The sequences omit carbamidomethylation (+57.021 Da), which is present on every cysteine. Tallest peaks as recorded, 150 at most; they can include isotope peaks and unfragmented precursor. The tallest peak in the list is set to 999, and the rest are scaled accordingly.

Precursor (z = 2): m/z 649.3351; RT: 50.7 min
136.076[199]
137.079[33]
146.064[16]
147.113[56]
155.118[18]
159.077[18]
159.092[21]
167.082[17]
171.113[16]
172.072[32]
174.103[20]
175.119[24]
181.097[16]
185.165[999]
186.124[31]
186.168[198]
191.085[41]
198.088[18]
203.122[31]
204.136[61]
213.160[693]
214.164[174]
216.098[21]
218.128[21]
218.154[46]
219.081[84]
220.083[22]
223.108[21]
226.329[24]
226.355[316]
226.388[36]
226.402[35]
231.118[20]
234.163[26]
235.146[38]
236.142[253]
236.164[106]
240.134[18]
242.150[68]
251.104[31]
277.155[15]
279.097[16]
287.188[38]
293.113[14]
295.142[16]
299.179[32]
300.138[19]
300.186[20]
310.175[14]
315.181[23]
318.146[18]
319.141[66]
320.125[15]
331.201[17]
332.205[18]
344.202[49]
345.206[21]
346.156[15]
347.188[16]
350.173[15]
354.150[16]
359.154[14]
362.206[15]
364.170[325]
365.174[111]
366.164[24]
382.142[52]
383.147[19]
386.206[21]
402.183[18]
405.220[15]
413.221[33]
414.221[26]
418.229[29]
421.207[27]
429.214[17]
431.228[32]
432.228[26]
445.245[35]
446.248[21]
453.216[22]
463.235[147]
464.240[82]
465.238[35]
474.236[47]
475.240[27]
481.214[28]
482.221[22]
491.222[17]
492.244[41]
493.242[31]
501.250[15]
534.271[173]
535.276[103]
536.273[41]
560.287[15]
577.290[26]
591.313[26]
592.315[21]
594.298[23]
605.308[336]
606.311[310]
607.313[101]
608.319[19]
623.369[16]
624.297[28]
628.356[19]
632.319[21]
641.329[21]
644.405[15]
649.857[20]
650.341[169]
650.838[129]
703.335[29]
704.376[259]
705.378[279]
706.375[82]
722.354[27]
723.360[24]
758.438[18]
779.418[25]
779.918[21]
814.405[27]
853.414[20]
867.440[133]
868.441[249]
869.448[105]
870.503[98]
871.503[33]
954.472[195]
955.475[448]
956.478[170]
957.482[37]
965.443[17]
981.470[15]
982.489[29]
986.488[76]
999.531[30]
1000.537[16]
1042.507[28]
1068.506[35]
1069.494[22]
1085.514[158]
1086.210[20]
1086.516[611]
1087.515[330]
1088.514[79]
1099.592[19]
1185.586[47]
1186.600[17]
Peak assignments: 147.11 is y1, 204.14 is y2, 364.17 is y3, 463.24 is y4, 534.27 is y5, 605.31 is y6, 704.38 is y7, 867.44 is y8, 954.47 is y9, 1085.51 is y10, 213.16 is b2, 344.20 is b3, 431.23 is b4, 594.30 is b5, 186.12 is y2-H2O, 346.16 is y3-H2O, 413.22 is b4-H2O, 185.17 is a2, 171.11 is VA internal, 191.09 is MS-CO internal, 203.12 is VM-CO internal, 219.08 is MS internal, 223.11 is SY-CO internal, 231.12 is VM internal, 242.15 is VAA internal, 251.10 is SY internal, 300.14 is VMS-H2O internal, 318.15 is VMS internal, 350.17 is SYV internal, 382.14 is MSY internal, 402.18 is AAVC internal, 421.21 is SYVA internal, 481.21 is VMSY internal, 136.08 is immonium Y, 137.08 is immonium Y M+1, 186.17 is a2 M+1, 214.16 is b2 M+1, 220.08 is MS internal M+1, 345.21 is b3 M+1, 365.17 is y3 M+1, 383.15 is MSY internal M+1, 464.24 is y4 M+1, 535.28 is y5 M+1
Match: LVMSYVAAVCGK (99%)
Elemental formula: C57H96N14O16S2; Theoretical neutral mass: 1296.6570 Da; Intensity explained: 46%; Backbone bonds with an ion: 10 of 11; Measured neutral mass: 1296.656 Da

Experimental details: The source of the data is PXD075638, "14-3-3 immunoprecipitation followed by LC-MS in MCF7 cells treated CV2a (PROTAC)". The biological source of the sample is Homo sapiens. Pan-14-3-3 antibody immunoprecipitation from 1 mg lysate on protein A/G magnetic beads, on-bead trypsin digestion, C18 desalting; nanoLC C18 50 cm, 68 min gradient, Orbitrap Exploris 480, DDA HCD positive mode. Conditions of this sample: strain: MCF7; material: cells; extract: pan-14-3-3 immunoprecipitation. The digest was prepared with trypsin. Fragmentation was carried out by HCD, with Orbitrap Exploris 480 as the instrument.